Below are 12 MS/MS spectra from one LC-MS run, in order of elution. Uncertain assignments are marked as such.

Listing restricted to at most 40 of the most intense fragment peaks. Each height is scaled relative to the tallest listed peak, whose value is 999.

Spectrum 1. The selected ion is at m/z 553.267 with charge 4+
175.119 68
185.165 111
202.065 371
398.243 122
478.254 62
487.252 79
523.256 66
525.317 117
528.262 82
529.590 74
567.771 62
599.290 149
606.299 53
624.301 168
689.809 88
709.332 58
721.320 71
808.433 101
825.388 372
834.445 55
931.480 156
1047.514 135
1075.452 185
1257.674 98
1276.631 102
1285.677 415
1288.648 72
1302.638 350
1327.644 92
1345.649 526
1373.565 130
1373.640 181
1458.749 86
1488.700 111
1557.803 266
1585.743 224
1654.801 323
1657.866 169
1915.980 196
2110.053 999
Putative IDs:
1. RTVS[Phospho]VPADSRPHPESEHAR at M+2	0.65
2. RT[Phospho]VSVPADSRPHPESEHAR at M+2	0.25
Fragment annotation under the best match:
- 175.119: y1
- 599.290: y5
- 825.388: y7
- 1302.638: y11
- 709.332: y12(2+)
- 1488.700: y13
- 1585.743: y14
- 525.317: b5-H3PO4
- 808.433: b8-H3PO4
- 1285.677: b12-H3PO4
- 478.254: int. SRPH

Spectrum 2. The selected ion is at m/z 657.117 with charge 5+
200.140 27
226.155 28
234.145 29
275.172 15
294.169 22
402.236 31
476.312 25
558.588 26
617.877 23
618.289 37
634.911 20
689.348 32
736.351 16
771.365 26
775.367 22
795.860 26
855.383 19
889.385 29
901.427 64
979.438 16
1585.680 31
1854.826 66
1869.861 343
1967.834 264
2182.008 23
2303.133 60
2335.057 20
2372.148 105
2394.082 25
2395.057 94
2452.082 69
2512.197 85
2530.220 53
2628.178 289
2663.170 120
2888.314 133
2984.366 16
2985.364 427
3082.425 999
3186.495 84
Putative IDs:
1. AKPPPKPDSSYRDDDDENKPKPN[Deamidated]GDLEAGK	0.85
2. none of these	0.15
Chemical formula: C139H217N39O53; Share of listed intensity explained: 48%; Bond coverage: 8 of 29; Source protein: Sodium channel protein (LOC113065497, A0A6P6M7J3)
Fragment annotation:
- 275.172: y3
- 689.348: y7
- 901.427: y9
- 979.438: y18(2+)
- 2663.170: y24
- 2888.314: y26
- 2985.364: y27
- 3082.425: y28
- 200.140: b2
- 226.155: int. KP

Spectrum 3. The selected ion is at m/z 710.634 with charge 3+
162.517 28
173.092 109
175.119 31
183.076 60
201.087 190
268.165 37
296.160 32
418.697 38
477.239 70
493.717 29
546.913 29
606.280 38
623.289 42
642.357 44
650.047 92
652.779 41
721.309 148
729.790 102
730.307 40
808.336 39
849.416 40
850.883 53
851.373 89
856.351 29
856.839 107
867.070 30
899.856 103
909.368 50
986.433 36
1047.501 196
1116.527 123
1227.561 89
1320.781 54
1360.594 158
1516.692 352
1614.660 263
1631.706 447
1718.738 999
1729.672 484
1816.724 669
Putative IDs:
1. EAISN[Deamidated]GVDES[Phospho]PTKDESSQR	0.90
Chemical formula: C81H133N24O41P; Share of listed intensity explained: 85%; Bond coverage: 11 of 18
Fragment annotation:
- 175.119: y1
- 477.239: y4
- 606.280: y5
- 721.309: y6
- 849.416: y7
- 1047.501: y9
- 729.790: y12(2+)
- 1614.660: y14
- 1729.672: y15
- 1816.724: y16
- 201.087: b2
- 1116.527: y10-H3PO4
- 623.289: y11-H3PO4(2+)
- 1360.594: y12-H3PO4
- 1516.692: y14-H3PO4
- 1631.706: y15-H3PO4
- 856.351: y15-H2O(2+)
- 856.839: y15-NH3(2+)
- 1718.738: y16-H3PO4
- 899.856: y16-H2O(2+)
- 183.076: b2-H2O
- 296.160: b3-H2O
- 173.092: a2

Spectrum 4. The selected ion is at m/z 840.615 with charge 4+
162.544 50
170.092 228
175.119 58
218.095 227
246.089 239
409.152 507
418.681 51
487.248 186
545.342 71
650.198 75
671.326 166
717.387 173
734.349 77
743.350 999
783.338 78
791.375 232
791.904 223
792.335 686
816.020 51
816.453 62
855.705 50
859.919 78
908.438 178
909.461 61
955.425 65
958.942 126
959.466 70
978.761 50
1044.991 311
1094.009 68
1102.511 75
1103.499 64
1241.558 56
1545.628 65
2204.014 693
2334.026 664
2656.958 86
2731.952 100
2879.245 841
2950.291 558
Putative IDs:
1. NMYAGGDSTQMN[Deamidated]GDTPHSGGQGGGGHAVGDELKR	0.90
Chemical formula: C134H207N45O53S2; Share of listed intensity explained: 34%; Bond coverage: 11 of 33
Fragment annotation:
- 175.119: y1
- 545.342: y4
- 717.387: y6
- 816.453: y7
- 791.375: y17(2+)
- 859.919: y18(2+)
- 908.438: y19(2+)
- 1044.991: y22(2+)
- 2204.014: y23
- 1102.511: y23(2+)
- 246.089: b2
- 409.152: b3
- 1094.009: y23-NH3(2+)
- 218.095: a2

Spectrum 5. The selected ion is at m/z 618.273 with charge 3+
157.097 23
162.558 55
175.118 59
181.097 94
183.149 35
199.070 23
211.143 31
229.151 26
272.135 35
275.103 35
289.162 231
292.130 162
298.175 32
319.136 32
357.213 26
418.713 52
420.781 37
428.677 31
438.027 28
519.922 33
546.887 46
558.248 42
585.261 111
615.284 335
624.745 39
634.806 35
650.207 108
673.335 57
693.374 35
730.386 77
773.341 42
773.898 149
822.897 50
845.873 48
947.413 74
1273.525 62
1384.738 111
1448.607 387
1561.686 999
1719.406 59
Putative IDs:
1. YQLSIHETEDPNDNR with a sodium ion in place of a proton (+21.982 Da) (unlocalised)	0.40
2. none of these	0.60
Fragment annotation:
- 175.118: y1
- 289.162: y2
- 615.284: y5
- 624.745: y10(2+)
- 1448.607: y12
- 1561.686: y13
- 292.130: b2
- 272.135: y2-NH3
- 275.103: b2-NH3

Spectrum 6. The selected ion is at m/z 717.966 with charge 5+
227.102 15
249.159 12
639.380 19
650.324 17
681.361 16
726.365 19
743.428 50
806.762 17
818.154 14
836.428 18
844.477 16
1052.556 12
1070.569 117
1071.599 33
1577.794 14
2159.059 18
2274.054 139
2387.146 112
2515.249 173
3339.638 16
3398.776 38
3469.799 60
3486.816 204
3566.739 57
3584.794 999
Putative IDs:
1. DRLPSFRPERPRS[Phospho]PNQMEIKPETPTLDAVK at M+1	0.45
2. DRLPS[Phospho]FRPERPRSPNQMEIKPETPTLDAVK at M+1	0.15
3. none of these	0.40
Fragment annotation under the best match:
- 743.428: y7
- 844.477: y8
- 1070.569: y10
- 3469.799: y29
- 2274.054: b18
- 2387.146: b19
- 2515.249: b20
- 3339.638: b28
- 1052.556: y10-H2O
- 3584.794: parent

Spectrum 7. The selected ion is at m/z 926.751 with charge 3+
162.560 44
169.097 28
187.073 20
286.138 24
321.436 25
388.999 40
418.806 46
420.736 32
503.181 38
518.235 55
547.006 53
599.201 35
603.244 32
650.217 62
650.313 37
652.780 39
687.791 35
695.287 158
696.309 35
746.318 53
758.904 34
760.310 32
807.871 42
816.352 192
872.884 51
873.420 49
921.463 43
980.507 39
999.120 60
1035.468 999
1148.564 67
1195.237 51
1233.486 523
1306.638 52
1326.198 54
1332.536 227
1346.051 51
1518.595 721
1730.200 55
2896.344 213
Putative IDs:
1. NDQEHHEDVEVGQLLPNEDGTFQK	0.90
Chemical formula: C117H176N34O45; Share of listed intensity explained: 47%; Bond coverage: 6 of 23; Source protein: H-2 class I histocompatibility antigen, Q9 alpha chain-like (LOC113079565, A0A6P6NF18)
Fragment annotation:
- 1035.468: y9
- 518.235: y9(2+)
- 1148.564: y10
- 503.181: b8(2+)
- 1233.486: b10
- 1332.536: b11
- 695.287: b12(2+)
- 286.138: int. EVG

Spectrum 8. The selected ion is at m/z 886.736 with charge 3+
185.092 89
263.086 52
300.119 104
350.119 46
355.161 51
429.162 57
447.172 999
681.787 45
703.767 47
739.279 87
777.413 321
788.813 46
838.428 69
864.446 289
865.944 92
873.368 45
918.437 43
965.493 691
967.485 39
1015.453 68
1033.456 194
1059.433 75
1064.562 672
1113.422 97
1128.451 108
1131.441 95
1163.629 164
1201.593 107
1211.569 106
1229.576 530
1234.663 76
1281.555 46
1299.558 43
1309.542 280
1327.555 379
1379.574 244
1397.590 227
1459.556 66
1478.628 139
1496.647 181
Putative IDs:
1. GTENEEGC[Carbamidomethyl]ADSPATAAVMSPEQYIK at M+3	0.55
2. none of these	0.45
Fragment annotation:
- 777.413: y6
- 864.446: y7
- 1299.558: y24(2+)

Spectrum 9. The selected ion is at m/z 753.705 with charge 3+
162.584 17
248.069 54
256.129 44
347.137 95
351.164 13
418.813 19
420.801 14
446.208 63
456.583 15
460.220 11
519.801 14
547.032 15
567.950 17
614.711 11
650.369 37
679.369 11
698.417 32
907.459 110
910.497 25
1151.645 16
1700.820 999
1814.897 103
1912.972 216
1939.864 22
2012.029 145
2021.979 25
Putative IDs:
1. SC[Carbamidomethyl]VVIPC[Carbamidomethyl]SFTYPSGIRPYR	0.60
2. none of these	0.40
Fragment annotation:
- 1700.820: y14
- 907.459: y15(2+)
- 1912.972: y16
- 2012.029: y17
- 248.069: b2
- 347.137: b3
- 446.208: b4

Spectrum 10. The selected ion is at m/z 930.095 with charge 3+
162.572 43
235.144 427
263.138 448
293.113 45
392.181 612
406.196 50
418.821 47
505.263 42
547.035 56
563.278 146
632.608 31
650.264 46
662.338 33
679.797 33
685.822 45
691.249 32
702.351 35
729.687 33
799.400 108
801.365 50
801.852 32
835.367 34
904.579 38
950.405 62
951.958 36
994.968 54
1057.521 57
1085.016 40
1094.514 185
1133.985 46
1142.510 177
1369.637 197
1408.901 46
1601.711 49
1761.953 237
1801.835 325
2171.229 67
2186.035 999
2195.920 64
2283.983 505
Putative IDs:
1. VYQ[Deamidated]LPTSVS[Phospho]LYSPTDEQHVNSQSK	0.90
Chemical formula: C118H183N30O46P; Share of listed intensity explained: 78%; Bond coverage: 8 of 23
Fragment annotation:
- 563.278: y5
- 662.338: y6
- 799.400: y7
- 1369.637: y12
- 950.405: y16(2+)
- 2283.983: y20
- 1142.510: y20(2+)
- 263.138: b2
- 392.181: b3
- 505.263: b4
- 1601.711: y14-H2O
- 801.365: y14-H2O(2+)
- 801.852: y14-NH3(2+)
- 1801.835: y16-H3PO4
- 2186.035: y20-H3PO4
- 1133.985: y20-NH3(2+)
- 235.144: a2
- 293.113: int. YQ[Deamidated]
- 406.196: int. YQ[Deamidated]L

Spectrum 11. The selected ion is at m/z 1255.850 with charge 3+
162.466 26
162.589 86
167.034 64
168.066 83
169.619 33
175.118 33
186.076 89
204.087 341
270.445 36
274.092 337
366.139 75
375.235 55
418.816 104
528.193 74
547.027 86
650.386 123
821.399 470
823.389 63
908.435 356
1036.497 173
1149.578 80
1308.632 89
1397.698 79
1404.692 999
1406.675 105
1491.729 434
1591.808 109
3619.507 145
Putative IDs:
1. GT[Phospho]PQHFMSEDMDDMDEDIVSPGTLQSPSMMSLR at M+1	0.90
Chemical formula: C151H239N40O60PS5; Share of listed intensity explained: 55%; Bond coverage: 8 of 32
Fragment annotation:
- 175.118: y1
- 375.235: y3
- 821.399: y7
- 908.435: y8
- 1036.497: y9
- 1149.578: y10
- 1404.692: y13
- 1491.729: y14

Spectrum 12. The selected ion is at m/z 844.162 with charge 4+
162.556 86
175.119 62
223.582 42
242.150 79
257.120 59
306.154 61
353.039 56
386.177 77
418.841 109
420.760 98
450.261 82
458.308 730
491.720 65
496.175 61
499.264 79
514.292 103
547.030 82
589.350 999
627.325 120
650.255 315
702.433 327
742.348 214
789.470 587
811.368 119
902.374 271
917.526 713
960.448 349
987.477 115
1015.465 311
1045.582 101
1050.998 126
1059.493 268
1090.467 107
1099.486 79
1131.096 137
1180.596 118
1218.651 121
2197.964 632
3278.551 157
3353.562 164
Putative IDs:
1. RDNIQDC[Carbamidomethyl]IIEEEVHVS[Phospho]PTLQQSIMGILR	0.98
Chemical formula: C139H234N41O50PS2; Share of listed intensity explained: 75%; Bond coverage: 13 of 27; Source protein: Synemin (synm, A0A6P6RDQ3); Specificity: one end was not made by the enzyme
Fragment annotation:
- 175.119: y1
- 458.308: y4
- 589.350: y5
- 702.433: y6
- 789.470: y7
- 917.526: y8
- 1045.582: y9
- 386.177: b3
- 499.264: b4
- 627.325: b5
- 742.348: b6
- 902.374: b7
- 1015.465: b8
- 450.261: y8-H2O(2+)
- 514.292: y9-H2O(2+)
- 1131.096: y20-H3PO4(2+)
- 960.448: b16-H3PO4(2+)
- 2197.964: b18-H2O
- 1059.493: b18-H3PO4(2+)
- 1099.486: b18-H2O(2+)
- 242.150: int. IQ

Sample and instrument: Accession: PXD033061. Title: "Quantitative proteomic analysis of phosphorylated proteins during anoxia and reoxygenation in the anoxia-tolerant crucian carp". Sample origin: Carassius carassius. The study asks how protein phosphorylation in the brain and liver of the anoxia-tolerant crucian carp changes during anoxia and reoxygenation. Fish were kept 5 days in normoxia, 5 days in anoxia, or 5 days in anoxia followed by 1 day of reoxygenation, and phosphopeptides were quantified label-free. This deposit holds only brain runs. enzyme=trypsin. Data were collected on Q Exactive.